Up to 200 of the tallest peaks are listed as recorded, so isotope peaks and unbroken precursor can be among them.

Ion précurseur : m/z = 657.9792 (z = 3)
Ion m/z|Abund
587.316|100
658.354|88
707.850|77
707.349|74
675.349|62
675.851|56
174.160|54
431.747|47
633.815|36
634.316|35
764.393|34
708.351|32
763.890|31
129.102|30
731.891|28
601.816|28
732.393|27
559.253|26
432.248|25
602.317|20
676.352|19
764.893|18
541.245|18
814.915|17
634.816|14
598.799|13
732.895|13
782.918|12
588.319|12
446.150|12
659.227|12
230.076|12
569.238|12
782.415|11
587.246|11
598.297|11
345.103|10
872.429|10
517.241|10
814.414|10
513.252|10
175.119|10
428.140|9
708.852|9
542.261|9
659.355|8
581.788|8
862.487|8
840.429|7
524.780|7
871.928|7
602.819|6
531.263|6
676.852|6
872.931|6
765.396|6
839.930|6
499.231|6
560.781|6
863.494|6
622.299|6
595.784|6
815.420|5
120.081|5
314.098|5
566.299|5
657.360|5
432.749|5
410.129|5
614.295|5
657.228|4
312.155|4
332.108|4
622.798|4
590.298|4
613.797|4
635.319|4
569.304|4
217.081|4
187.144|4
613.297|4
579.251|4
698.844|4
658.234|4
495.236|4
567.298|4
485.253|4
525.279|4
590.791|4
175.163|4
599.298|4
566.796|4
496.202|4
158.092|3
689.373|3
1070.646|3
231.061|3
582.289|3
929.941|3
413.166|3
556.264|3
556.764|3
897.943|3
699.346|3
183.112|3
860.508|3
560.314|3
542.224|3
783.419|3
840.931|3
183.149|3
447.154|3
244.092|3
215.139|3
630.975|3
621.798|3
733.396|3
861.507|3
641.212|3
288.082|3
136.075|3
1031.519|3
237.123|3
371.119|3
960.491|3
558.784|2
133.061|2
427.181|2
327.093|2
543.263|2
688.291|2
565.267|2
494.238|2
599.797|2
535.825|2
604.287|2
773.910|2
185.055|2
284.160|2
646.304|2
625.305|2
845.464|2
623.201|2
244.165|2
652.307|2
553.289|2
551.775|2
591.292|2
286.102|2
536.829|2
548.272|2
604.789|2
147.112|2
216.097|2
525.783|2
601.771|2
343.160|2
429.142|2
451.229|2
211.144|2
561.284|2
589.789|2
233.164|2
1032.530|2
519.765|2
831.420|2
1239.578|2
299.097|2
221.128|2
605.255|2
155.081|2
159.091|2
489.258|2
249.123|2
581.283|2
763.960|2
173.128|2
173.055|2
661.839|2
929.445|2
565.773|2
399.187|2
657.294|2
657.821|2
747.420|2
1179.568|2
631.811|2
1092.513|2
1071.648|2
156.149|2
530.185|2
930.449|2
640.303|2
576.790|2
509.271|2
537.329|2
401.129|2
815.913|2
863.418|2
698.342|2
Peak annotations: 175.119 is y1 +R | 451.229 is y3 +FE | 862.487 is y7 | 431.747 is y7^2+ | 489.258 is y8^2+ +D | 524.780 is y9^2+ +A | 598.297 is y10^2+ +M[Oxidation] | 633.815 is y11^2+ +A | 707.349 is y12^2+ +F | 763.890 is y13^2+ +L | 814.414 is y14^2+ +T | 871.928 is y15^2+ +D | 929.445 is y16^2+ +D | 230.076 is b3 +GGD | 345.103 is b4 +D | 446.150 is b5 +T | 158.092 is y1-NH3 | 590.298 is y4-NH3 | 689.373 is y5-NH3 | 845.464 is y7-NH3 | 960.491 is y8-NH3 | 1031.519 is y9-NH3 | 566.299 is y10-CH4SO^2+ | 589.789 is y10-NH3^2+ | 601.816 is y11-CH4SO^2+ | 625.305 is y11-NH3^2+ | 675.349 is y12-CH4SO^2+ | 698.342 is y12-H2O^2+ | 731.891 is y13-CH4SO^2+ | 782.415 is y14-CH4SO^2+ | 839.930 is y15-CH4SO^2+ | 863.418 is y15-NH3^2+ | 327.093 is b4-H2O | 428.140 is b5-H2O | 688.291 is b7-H2O | 652.307 is p-NH3^3+ | 244.092 is int ADG | 288.082 is int GDD | 314.098 is int DDT-H2O | 332.108 is int DDT | 343.160 is int ADGV | 120.081 is imm. F | 429.142 is b5-H2O iso1 | 432.248 is y7^2+ iso1 | 432.749 is y7^2+ iso2 | 447.154 is b5 iso1 | 525.279 is y9^2+ iso1 | 525.783 is y9^2+ iso2 | 566.796 is y10-CH4SO^2+ iso1 | 567.298 is y10-CH4SO^2+ iso2 | 598.799 is y10^2+ iso1 | 599.298 is y10^2+ iso2 | 599.797 is y10^2+ iso3 | 602.317 is y11-CH4SO^2+ iso1 | 602.819 is y11-CH4SO^2+ iso2 | 634.316 is y11^2+ iso1 | 634.816 is y11^2+ iso2 | 635.319 is y11^2+ iso3 | 675.851 is y12-CH4SO^2+ iso1 | 676.352 is y12-CH4SO^2+ iso2 | 676.852 is y12-CH4SO^2+ iso3 | 707.850 is y12^2+ iso1 | 708.351 is y12^2+ iso2 | 708.852 is y12^2+ iso3 | 732.393 is y13-CH4SO^2+ iso1 | 732.895 is y13-CH4SO^2+ iso2 | 733.396 is y13-CH4SO^2+ iso3 | 764.393 is y13^2+ iso1 | 764.893 is y13^2+ iso2 | 765.396 is y13^2+ iso3 | 782.918 is y14-CH4SO^2+ iso1 | 783.419 is y14-CH4SO^2+ iso2 | 814.915 is y14^2+ iso1 | 815.420 is y14^2+ iso2 | 840.429 is y15-CH4SO^2+ iso1 | 840.931 is y15-CH4SO^2+ iso2 | 863.494 is y7 iso1 | 872.429 is y15^2+ iso1 | 872.931 is y15^2+ iso2 | 929.941 is y16^2+ iso1 | 930.449 is y16^2+ iso2 | 1032.530 is y9-NH3 iso1
Best hit: GGDDTLFAM[Oxidation]ADGVVRFER
Reliability: confident
Calculated mass: 1970.9156 Da; Precursor mass error: +0.1 ppm; Matched intensity: 59%

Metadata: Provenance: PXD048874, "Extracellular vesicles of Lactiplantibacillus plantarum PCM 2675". The sample: organism: Lactiplantibacillus plantarum; strain: PCM 2675; material: extracellular vesicles; medium: MRS agar. Proteins were proteolysed with trypsin. Acquisition was done on Q Exactive HF.